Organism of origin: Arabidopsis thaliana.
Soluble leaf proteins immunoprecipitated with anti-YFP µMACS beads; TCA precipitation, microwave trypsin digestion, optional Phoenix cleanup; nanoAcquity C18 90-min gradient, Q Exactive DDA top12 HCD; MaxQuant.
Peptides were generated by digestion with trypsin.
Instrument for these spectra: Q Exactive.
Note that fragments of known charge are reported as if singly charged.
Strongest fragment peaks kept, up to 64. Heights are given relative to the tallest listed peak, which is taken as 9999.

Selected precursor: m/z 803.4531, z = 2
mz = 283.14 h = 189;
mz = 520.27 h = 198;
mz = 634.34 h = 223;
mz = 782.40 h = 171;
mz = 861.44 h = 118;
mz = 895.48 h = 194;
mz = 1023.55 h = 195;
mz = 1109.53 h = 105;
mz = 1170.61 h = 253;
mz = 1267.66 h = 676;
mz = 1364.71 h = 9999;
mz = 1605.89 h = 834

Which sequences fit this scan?
KLPPFQIITETYR
Est. probability: 99%

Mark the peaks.
* 634.34 = y_10++
* 782.40 = y_6
* 895.48 = y_7
* 1023.55 = y_8
* 1170.61 = y_9
* 1267.66 = y_10
* 1364.71 = y_11
* 1605.89 = prec